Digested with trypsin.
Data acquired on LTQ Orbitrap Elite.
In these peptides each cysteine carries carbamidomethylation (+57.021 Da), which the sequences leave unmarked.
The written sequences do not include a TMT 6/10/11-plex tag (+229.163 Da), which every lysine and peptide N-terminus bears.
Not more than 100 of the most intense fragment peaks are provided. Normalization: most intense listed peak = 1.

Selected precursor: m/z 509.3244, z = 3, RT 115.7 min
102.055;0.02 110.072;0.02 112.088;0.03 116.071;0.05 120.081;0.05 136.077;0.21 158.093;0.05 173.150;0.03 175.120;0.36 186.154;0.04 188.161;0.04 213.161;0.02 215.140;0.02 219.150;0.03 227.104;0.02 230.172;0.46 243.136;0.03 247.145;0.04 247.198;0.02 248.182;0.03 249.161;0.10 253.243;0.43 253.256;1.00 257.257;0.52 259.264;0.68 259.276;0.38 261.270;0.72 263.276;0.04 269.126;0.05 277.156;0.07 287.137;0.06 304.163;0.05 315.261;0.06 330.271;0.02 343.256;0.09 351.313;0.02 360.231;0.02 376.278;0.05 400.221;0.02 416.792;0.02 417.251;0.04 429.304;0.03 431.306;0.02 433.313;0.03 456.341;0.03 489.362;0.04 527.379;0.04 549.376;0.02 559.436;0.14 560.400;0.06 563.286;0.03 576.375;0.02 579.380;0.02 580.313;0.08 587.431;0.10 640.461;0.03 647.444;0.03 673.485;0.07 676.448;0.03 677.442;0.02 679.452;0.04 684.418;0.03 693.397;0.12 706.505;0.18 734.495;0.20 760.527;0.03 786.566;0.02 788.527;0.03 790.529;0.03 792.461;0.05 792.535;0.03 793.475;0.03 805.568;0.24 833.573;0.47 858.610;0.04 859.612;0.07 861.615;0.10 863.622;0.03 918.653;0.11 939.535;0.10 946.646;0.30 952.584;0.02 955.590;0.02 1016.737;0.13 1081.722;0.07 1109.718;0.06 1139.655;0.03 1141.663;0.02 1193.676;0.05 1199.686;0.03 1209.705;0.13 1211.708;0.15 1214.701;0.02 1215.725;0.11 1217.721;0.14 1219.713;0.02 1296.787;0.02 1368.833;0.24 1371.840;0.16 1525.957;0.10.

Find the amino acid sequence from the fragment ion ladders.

Neutral mass 1524.951 Da (precursor m/z 509.3244, 3+).

y series | from C-terminus | start H2O + H+ (19.018):
y1 175.120: +156.102 = R
y2 304.163: +129.043 = E
y3 417.251: +113.088 = L/I
y4 580.313: +163.062 = Y
y5 693.397: +113.084 = L/I
y6 792.461: +99.064 = V
y7 939.535: +147.074 = F
MH+ exceeds the last y ion by 586.42, corresponding to K(+229.16) with the terminal +229.16

The b-ion series, read from the N-terminus, with a start of 1.007 (one proton):
b1 587.431: +586.424 = K(+229.16) with the terminal +229.16
b2 734.495: +147.064 = F
b3 833.573: +99.078 = V
b4 946.646: +113.073 = L/I
b5 1109.718: +163.072 = Y
Subtract the last b ion from the whole peptide (MH+, less water): 398.23 = residues not identified by this step

The match is KFVIYIER (calculated mass 1524.943 Da). These steps cannot tell L from I.

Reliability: almost certain
Peaks accounted for:
m/z 102.055: immonium E
m/z 112.088: immonium R-NH3
m/z 120.081: immonium F
m/z 136.077: immonium Y
m/z 158.093: y1-NH3
m/z 175.120: y1
m/z 230.172: intact tag
m/z 287.137: y2-NH3
m/z 304.163: y2
m/z 360.231: FVI internal
m/z 400.221: y3-NH3
m/z 417.251: y3
m/z 559.436: a1
m/z 563.286: y4-NH3
m/z 580.313: y4
m/z 587.431: b1
m/z 693.397: y5
m/z 706.505: a2
m/z 734.495: b2
m/z 792.461: y6
m/z 805.568: a3
m/z 833.573: b3
m/z 918.653: a4
m/z 939.535: y7
m/z 946.646: b4
m/z 1081.722: a5
m/z 1109.718: b5
m/z 1525.957: parent